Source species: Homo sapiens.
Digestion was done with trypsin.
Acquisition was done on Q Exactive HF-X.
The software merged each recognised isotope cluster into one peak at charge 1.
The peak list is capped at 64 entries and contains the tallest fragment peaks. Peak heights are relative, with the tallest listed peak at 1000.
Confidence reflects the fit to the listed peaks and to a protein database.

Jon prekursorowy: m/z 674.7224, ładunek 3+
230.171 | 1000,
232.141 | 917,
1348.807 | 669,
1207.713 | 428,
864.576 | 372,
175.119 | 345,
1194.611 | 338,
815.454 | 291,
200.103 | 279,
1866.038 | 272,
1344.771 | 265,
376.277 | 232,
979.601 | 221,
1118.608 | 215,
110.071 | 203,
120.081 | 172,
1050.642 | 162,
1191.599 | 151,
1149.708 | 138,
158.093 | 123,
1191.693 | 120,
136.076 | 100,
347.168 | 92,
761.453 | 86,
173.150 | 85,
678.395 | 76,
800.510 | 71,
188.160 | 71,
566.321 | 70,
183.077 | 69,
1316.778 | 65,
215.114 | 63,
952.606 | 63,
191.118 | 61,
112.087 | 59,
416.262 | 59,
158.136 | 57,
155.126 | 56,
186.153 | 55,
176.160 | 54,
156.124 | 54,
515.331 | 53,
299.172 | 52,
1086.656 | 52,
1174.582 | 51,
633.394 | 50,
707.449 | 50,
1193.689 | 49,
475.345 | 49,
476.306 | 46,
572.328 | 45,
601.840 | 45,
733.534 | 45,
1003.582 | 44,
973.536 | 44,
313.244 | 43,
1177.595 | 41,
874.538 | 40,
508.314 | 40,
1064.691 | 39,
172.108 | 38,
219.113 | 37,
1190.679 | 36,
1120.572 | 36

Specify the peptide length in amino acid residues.
13 residues in total.

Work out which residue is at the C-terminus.
That is arginine (R).

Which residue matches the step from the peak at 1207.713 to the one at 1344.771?
The residue matching the gap of 137.058 is histidine (H), residue mass 137.059.

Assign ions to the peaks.
175.119 is y1 +R | 416.262 is y4 +GIA | 515.331 is y5 +V | 678.395 is y6 +Y | 815.454 is y7 +H | 979.601 is b4 | 1207.713 is b6 +ID | 1344.771 is b7 +H | 158.093 is y1-NH3 | 1190.679 is b6-NH3 | 1316.778 is a7 | 110.071 is Imm-H | 112.087 is Imm-R-NH3 | 136.076 is Imm-Y | 230.171 is whole tag

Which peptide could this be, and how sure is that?
[TMT6plex]-YK[TMT6plex]TQIDHYVGIAR 99%

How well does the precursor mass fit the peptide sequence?
The deviation from the calculated m/z of 674.7227 is -0.5 ppm.